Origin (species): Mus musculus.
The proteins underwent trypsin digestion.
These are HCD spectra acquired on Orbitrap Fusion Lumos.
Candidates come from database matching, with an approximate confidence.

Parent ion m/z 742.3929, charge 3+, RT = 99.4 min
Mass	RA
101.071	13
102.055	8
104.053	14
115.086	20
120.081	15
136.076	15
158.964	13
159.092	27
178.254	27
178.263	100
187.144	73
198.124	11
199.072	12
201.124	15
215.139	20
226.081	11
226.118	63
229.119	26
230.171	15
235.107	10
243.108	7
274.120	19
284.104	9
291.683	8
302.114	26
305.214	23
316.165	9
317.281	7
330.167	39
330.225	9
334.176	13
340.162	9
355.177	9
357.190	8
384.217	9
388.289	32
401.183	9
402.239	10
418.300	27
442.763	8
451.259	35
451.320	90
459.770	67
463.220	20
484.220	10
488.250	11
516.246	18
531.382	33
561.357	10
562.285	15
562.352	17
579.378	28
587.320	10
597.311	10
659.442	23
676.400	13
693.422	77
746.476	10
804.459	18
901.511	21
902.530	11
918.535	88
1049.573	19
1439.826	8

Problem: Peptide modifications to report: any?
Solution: Yes: a TMTpro tag on K16.

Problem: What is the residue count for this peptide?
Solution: Residues: 16.

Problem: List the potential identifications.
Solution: TIDWVSFVEVMPQNQK[+304.2071]
Match probability: 0.99

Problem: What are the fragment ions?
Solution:
101.07  Imm-Q
102.06  Imm-E
104.05  Imm-M
120.08  Imm-F
159.09  Imm-W
187.14  a2
198.12  PQ-28 internal
201.12  ID-28 internal
215.14  b2
226.12  PQ internal
229.12  ID internal
235.11  SF internal
243.11  QN internal
274.12  DW-28 internal
302.11  DW internal
305.21  intact tag
316.17  VSF-18 internal
330.17  b3
334.18  VSF internal
340.16  PQN internal
401.18  DWV internal
451.26  y5-17^2
451.32  y1
459.77  y5^2
463.22  SFVE internal
488.25  a4
516.25  b4
562.35  y2-17
579.38  y2
676.40  y3-17
693.42  y3
804.46  y4-17
901.51  y5-17
918.54  y5
1049.57  y6

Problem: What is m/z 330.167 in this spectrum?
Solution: Identity of m/z 330.167: b3 - the first 3 residues (TID), charge 1+.

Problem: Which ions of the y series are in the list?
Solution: y1, y2, y3, y5 and y6.

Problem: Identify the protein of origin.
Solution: ATP synthase peripheral stalk subunit d, mitochondrial (Atp5pd, Q9DCX2), residues 10 to 25.

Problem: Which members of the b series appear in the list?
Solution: b2, b3 and b4.